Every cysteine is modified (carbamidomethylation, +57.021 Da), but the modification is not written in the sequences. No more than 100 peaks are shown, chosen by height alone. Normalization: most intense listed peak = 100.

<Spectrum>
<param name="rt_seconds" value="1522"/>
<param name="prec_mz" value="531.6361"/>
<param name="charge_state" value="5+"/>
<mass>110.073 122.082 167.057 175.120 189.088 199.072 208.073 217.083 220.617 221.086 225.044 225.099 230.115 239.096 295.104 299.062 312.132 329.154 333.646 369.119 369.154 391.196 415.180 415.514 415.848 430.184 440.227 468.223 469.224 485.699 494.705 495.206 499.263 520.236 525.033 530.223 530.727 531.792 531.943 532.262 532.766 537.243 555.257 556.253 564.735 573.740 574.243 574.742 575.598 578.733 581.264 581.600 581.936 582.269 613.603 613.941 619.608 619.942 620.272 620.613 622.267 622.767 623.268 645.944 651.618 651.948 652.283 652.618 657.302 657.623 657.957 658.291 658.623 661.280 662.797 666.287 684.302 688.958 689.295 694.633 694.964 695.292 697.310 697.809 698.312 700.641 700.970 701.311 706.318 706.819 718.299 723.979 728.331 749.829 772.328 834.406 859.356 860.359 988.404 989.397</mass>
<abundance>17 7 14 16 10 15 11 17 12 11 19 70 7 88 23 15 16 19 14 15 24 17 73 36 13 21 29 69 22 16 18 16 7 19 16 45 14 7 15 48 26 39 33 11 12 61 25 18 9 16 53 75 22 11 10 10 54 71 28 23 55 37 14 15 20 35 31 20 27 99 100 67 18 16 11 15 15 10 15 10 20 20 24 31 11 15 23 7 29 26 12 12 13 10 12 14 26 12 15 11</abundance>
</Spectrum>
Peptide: SHSGVSENDSRPASPSAESDHESER
Estimated probability: 0.99
Chemical formula: C103H160N36O47 | Taxon: Homo sapiens | Order not fixed by the main ion series: S1-H2, S10-R11, P12-A13, S16-A17, S23-E24
Assigned peaks:
immonium H: 110.073
y1: 175.120
int(SE-CO): 189.088
int(SE-H2O): 199.072
int(SE): 217.083
b2: 225.099
b3: 312.132
y5(2+): 329.154
b7-H2O(2+): 333.646
b4: 369.154
y3: 391.196
y11(3+): 415.180
y11(3+) isotope: 415.514
y11(3+) 2nd isotope: 415.848
y7(2+): 430.184
a5: 440.227
b5: 468.223
b5 isotope: 469.224
y8-H2O(2+): 485.699
y8(2+): 494.705
y8(2+) isotope: 495.206
y4: 520.236
b6-H2O: 537.243
b6: 555.257
b17(3+): 556.253
y10-H2O(2+): 564.735
y10(2+): 573.740
y10(2+) isotope: 574.243
y10(2+) 2nd isotope: 574.742
y16(3+): 581.264
y16(3+) isotope: 581.600
y16(3+) 2nd isotope: 581.936
y16(3+) 3rd isotope: 582.269
y17(3+): 619.608
y17(3+) isotope: 619.942
y17(3+) 2nd isotope: 620.272
y17(3+) 3rd isotope: 620.613
y11(2+): 622.267
y11(2+) isotope: 622.767
y11(2+) 2nd isotope: 623.268
y5: 657.302
y18(3+): 657.623
y18(3+) isotope: 657.957
y18(3+) 2nd isotope: 658.291
y18(3+) 3rd isotope: 658.623
b13(2+): 662.797
b7-H2O: 666.287
b7: 684.302
b14-H2O(2+): 697.310
b14-NH3(2+): 697.809
b14-NH3(2+) isotope: 698.312
y19(3+): 700.641
y19(3+) isotope: 700.970
b14(2+): 706.318
b14(2+) isotope: 706.819
y14(2+): 749.829
y6: 772.328
y7: 859.356
y7 isotope: 860.359
y8: 988.404

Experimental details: The biological material was derived from Homo sapiens. Enzyme used for proteolysis: trypsin. The method of fragmentation was HCD.